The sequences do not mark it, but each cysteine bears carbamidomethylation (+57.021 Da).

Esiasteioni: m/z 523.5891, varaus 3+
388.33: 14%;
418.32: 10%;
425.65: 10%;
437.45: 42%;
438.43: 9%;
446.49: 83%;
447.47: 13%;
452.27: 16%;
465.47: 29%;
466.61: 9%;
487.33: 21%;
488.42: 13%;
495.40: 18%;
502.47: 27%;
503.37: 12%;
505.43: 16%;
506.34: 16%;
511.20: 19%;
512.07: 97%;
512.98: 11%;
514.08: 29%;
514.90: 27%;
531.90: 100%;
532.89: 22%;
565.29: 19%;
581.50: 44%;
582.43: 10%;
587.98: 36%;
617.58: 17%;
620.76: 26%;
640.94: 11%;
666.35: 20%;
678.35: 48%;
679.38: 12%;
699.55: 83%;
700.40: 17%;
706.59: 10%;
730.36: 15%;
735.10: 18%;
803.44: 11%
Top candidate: CKELFPQTFEGGR
Conf.: 99%
PTMs: only the fixed ones
Chemical formula: C69H105N19O21S
Calculated monoisotopic mass: 1567.7453 Da
Precursor mass error: +0.1 ppm
Bond coverage: 4 of 12
Fragment assignments: 565.29 y5; 666.35 y6; 446.49 y8²⁺; 678.35 b5; 388.33 b6²⁺; 452.27 b7²⁺; 418.32 y4 or b3; 640.94 y11²⁺ or b10²⁺; 679.38 b5 M+1

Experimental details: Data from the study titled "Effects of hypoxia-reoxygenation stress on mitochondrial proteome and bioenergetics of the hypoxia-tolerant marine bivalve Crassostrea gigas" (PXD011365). Origin (species): Magallana gigas. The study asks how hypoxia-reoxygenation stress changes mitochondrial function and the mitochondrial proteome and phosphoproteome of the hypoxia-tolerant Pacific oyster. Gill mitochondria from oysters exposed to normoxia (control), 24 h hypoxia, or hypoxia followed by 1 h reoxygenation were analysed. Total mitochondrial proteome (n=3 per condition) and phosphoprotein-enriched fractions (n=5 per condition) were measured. Recorded for this sample: material: gill mitochondria; extract: phosphoprotein-enriched mitochondrial proteins. enzyme=trypsin. MS2 resolution: low (0.5 m/z tolerance).